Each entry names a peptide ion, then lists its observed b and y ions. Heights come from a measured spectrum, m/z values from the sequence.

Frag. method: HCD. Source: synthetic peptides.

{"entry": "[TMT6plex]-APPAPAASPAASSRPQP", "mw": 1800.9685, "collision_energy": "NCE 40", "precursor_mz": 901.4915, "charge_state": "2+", "masses": [116.07, 244.13, 301.21, 341.18, 398.26, 455.74, 497.28, 566.35, 570.29, 584.32, 618.82, 654.34, 671.35, 702.87, 731.40, 734.44, 742.38, 751.39, 805.48, 813.42, 892.51, 910.47, 997.51, 1068.54, 1139.58, 1236.63, 1307.67, 1404.72, 1501.78], "heights": [20, 10, 999, 120, 190, 40, 30, 130, 40, 50, 90, 20, 80, 50, 20, 20, 100, 330, 30, 100, 60, 529, 230, 150, 160, 480, 200, 270, 320], "label": ["y1", "y2", "b1", "y3", "b2", "y9++", "y4", "b4", "y12++", "y5", "y13++", "y14++", "y6", "y15++", "b14++", "b6", "y7", "y16++", "b7", "y8", "b8", "y9", "y10", "y11", "y12", "y13", "y14", "y15", "y16"]}

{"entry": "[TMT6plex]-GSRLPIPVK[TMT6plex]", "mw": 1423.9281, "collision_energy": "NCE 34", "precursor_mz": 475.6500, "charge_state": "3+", "masses": [265.67, 286.70, 322.21, 370.73, 376.28, 427.28, 525.34, 530.32, 572.40, 685.48, 782.53, 853.55, 895.62], "heights": [380, 320, 100, 110, 310, 280, 70, 20, 999, 40, 70, 40, 20], "label": ["b3++", "y3++", "b4++", "b5++", "y1", "b6++", "b8++", "b3", "y3", "y4", "y5", "b6", "y6"]}

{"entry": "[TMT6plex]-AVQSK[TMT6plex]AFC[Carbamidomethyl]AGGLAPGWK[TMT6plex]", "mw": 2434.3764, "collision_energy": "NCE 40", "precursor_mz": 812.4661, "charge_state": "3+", "masses": [301.21, 358.72, 376.28, 400.28, 486.82, 522.33, 528.33, 562.36, 595.87, 615.37, 619.38, 675.88, 711.40, 716.43, 739.91, 768.42, 787.47, 824.97, 860.48, 957.57, 972.62, 1014.59, 1043.66, 1085.63, 1350.76, 1535.84], "heights": [390, 60, 999, 220, 150, 130, 190, 150, 130, 90, 220, 120, 60, 919, 140, 350, 210, 130, 110, 50, 40, 90, 60, 80, 40, 50], "label": ["b1", "y4++", "y1", "b2", "b5++", "b6++", "b3", "y2", "b7++", "b4", "y3", "b8++", "b9++", "y4", "b10++", "b11++", "y5", "b12++", "b13++", "y7", "b5", "y8", "b6", "y9", "b8", "b11"]}

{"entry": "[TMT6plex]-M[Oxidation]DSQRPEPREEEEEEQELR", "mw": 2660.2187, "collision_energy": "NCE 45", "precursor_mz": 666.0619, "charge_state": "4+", "masses": [175.12, 288.20, 377.21, 417.25, 432.22, 492.23, 545.30, 579.26, 620.29, 652.31, 674.35, 694.99, 706.31, 707.32, 724.01, 738.33, 762.35, 786.86, 803.39, 851.38, 899.91, 932.43, 1061.47, 1190.52, 1319.56], "heights": [859, 999, 20, 120, 20, 70, 300, 40, 20, 20, 300, 20, 20, 20, 100, 60, 50, 819, 280, 30, 340, 210, 170, 90, 110], "label": ["y1", "y2", "b1", "y3", "b5++", "b2", "y4", "b3", "b13+++", "y15+++", "y5", "y16+++", "b15+++", "b4", "y17+++", "y11++", "y18+++", "y12++", "y6", "y13++", "y14++", "y7", "y8", "y9", "y10"]}

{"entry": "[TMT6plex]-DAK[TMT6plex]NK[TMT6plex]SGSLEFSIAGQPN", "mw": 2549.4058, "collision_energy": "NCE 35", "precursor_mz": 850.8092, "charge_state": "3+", "masses": [133.06, 230.11, 345.20, 416.23, 622.90, 666.42, 694.93, 738.44, 773.49, 794.98, 859.51, 933.04, 976.56, 1033.10, 1068.62, 1097.13, 1161.16], "heights": [160, 999, 100, 10, 20, 20, 20, 50, 10, 40, 130, 70, 100, 30, 20, 20, 20], "label": ["y1", "y2", "b1", "b2", "b5++", "b6++", "b7++", "b8++", "b3", "b9++", "b10++", "b11++", "b12++", "b13++", "b14++", "b15++", "b16++"]}

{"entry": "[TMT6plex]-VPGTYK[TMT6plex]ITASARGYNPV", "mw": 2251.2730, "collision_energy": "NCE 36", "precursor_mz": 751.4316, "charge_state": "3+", "masses": [215.14, 329.24, 483.31, 552.84, 584.36, 609.39, 659.91, 695.43, 738.94, 747.42, 753.44, 774.46, 834.97, 863.44, 885.49, 914.00, 934.47, 962.53, 1019.58, 1035.52, 1148.61], "heights": [270, 789, 10, 100, 20, 60, 40, 30, 30, 20, 40, 30, 30, 40, 50, 40, 60, 999, 30, 110, 60], "label": ["y2", "b1", "b3", "b6++", "b4", "b7++", "b8++", "b9++", "b10++", "b5", "y12++", "b11++", "y13++", "y8", "y14++", "y15++", "y9", "y16++", "b15++", "y10", "y11"]}

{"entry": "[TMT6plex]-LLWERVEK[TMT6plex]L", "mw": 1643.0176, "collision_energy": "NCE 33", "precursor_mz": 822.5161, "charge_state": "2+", "masses": [343.25, 437.29, 456.34, 489.36, 578.34, 594.85, 618.40, 642.42, 651.39, 717.47, 756.97, 771.46, 873.57, 927.56, 1002.61, 1026.63, 1155.67, 1188.69, 1301.78], "heights": [739, 261, 565, 695, 261, 87, 217, 174, 87, 174, 999, 521, 391, 130, 130, 87, 391, 348, 348], "label": ["b1", "y5++", "b2", "y2", "b7++", "y7++", "y3", "b3", "y8++", "y4", "b8++", "b4", "y5", "b5", "y6", "b6", "b7", "y7", "y8"]}